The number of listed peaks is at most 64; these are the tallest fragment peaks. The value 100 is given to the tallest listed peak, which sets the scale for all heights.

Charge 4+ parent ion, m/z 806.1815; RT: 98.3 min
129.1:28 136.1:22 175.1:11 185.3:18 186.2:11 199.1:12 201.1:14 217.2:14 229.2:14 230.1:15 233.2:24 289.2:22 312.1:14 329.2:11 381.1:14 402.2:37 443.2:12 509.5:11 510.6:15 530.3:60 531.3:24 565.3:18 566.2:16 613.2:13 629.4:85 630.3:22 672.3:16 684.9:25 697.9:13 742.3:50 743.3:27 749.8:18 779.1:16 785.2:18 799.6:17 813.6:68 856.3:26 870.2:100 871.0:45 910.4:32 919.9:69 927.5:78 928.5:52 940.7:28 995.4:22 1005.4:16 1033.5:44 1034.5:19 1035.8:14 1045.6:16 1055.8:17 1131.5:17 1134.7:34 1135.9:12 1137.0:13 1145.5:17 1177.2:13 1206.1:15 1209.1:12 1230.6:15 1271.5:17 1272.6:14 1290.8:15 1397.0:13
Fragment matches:
* 175.1 = y1
* 289.2 = y2
* 530.3 = y4
* 629.4 = y5
* 742.3 = y6
* 927.5 = y8
* 995.4 = y17^2
* 565.3 = b5
* 1131.5 = b10
* 813.6 = b14^2
* 870.2 = b15^2
* 919.9 = b16^2
* 1033.5 = b18^2
* 402.2 = y3 or b4
* 910.4 = b16-H2O^2 or y8-NH3
* 136.1 = imm(Y)
* 531.3 = y4 13C
* 630.3 = y5 13C
* 743.3 = y6 13C
* 928.5 = y8 13C
Hits:
  SGEKYPKDILTYTELVLDTQGQLVQLNR (confident)
PTMs: none; Calculated mass: 3220.6980 Da; Mass error: -0.3 ppm; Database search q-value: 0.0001; Protein: acetyl-CoA carboxylase (LOC108715603, A0A1L8HZX3); Organism: Xenopus laevis

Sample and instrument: The sample material stems from Xenopus laevis. Conditions of this sample: material: egg extract; extract: biotinylated H3.3 N-terminal tail peptide pull-down, streptavidin beads. Peptides were generated by digestion with trypsin. Acquired on Orbitrap Fusion with HCD. Fragment m/z values are accurate only to about 0.5.